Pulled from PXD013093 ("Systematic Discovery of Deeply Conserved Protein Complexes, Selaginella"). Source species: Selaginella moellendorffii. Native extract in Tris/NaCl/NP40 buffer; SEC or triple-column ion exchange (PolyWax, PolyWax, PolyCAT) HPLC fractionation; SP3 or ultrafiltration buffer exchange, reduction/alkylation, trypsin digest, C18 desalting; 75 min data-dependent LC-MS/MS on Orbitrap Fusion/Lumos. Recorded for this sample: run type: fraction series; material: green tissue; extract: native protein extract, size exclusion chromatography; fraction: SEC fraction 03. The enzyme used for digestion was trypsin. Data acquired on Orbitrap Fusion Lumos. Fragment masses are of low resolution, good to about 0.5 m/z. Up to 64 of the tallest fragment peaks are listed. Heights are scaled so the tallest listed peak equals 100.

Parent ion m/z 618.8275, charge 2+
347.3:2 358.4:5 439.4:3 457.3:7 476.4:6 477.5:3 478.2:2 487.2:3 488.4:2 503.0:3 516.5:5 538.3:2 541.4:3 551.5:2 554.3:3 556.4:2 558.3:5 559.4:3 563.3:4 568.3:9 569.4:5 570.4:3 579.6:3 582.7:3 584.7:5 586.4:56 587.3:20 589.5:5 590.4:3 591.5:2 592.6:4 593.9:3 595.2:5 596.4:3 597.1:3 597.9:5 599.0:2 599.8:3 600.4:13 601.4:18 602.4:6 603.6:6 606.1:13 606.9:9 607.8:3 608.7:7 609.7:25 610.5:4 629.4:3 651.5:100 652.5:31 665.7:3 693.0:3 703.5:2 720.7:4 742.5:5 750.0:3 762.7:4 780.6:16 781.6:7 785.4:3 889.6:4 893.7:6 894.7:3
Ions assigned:
651.5,y7
586.4,b5
568.3,b5-H2O
780.6,y8 or b7
609.7,precursor-H2O^2
587.3,b5 iso1
652.5,y7 iso1
Plausible peptides:
  VDELEPPPAAAK (0.99)
Modified residues: none | Calculated mass: 1235.6398 Da | Share of listed intensity explained: 50% | From protein: Uncharacterized protein (SELMODRAFT_410905, D8RG88) | Protein positions: 142-153 | Order not fixed by the main ion series: V1-E5, P6-K12